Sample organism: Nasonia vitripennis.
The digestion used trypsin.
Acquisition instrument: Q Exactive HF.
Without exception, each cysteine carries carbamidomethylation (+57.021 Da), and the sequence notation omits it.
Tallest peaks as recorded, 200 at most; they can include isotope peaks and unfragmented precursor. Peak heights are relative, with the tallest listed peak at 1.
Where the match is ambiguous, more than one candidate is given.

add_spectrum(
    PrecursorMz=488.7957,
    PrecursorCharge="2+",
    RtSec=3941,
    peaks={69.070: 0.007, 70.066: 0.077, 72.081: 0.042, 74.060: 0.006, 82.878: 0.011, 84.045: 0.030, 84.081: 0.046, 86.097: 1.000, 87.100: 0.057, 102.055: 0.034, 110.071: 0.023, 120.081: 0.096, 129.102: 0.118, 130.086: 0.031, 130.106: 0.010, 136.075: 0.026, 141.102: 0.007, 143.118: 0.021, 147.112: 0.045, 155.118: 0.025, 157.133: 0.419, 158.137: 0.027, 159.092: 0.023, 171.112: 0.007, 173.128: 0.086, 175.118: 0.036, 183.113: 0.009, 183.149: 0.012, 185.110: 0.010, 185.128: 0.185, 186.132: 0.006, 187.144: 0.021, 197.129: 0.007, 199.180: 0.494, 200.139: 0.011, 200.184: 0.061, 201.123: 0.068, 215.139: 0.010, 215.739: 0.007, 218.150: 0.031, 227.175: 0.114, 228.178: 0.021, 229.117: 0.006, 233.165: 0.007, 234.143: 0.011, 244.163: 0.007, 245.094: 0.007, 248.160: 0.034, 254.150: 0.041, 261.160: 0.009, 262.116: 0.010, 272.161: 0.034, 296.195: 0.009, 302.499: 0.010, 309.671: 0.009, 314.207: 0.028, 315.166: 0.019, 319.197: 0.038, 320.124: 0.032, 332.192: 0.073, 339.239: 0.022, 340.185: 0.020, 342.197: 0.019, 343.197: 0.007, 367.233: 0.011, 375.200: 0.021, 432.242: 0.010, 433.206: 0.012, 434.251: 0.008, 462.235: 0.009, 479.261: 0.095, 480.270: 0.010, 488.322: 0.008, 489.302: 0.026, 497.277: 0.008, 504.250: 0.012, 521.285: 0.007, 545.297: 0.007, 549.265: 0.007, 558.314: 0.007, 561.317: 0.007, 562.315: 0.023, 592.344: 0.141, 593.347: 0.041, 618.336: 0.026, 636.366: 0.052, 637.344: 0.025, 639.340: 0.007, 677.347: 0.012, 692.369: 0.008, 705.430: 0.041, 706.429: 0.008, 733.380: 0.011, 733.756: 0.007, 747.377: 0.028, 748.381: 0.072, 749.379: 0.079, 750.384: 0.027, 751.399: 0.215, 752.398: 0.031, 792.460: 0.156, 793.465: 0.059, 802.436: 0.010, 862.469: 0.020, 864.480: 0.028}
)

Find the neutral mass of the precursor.
First m/z − 1.00728, then × 2: 975.577 Da.

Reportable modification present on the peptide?
No, nothing to report.

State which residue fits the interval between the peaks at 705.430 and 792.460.
The distance between the peaks is 87.030, which fits the residue mass of serine (S), 87.032.

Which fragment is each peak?
147.112 y1 +K; 218.150 y2 +A; 332.192 y3 +N; 479.261 y4 +F; 592.344 y5 +L; 705.430 y6 +I; 792.460 y7 +S; 185.128 b2 +AL; 272.161 b3 +S; 129.102 y1-H2O; 130.086 y1-NH3; 200.139 y2-H2O; 201.123 y2-NH3; 315.166 y3-NH3; 462.235 y4-NH3; 254.150 b3-H2O; 367.233 b4-H2O; 157.133 a2; 244.163 a3; 199.180 internal IL-CO; 227.175 internal IL; 233.165 internal LF-CO; 261.160 internal LF; 296.195 internal LSI-H2O; 314.207 internal LSI; 375.200 internal LFN; 84.081 imm K-NH3; 86.097 imm L/I; 120.081 imm F; 87.100 imm L/I M+1; 130.106 y1-H2O M+1; 158.137 a2 M+1; 186.132 b2 M+1; 200.184 internal IL-CO M+1; 228.178 internal IL M+1; 593.347 y5 M+1; 706.429 y6 M+1; 793.465 y7 M+1

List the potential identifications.
ALSILFNAK [0.99]

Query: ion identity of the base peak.
m/z 86.097 is labelled imm L/I, which refers to the immonium ion of leucine or isoleucine.

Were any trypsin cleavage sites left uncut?
None present.

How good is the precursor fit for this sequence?
Calculation gives m/z 488.7949, hence an error of +1.6 ppm.

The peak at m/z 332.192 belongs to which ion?
The ion at m/z 332.192 is y3, corresponding to the last 3 residues (NAK), charge 1+.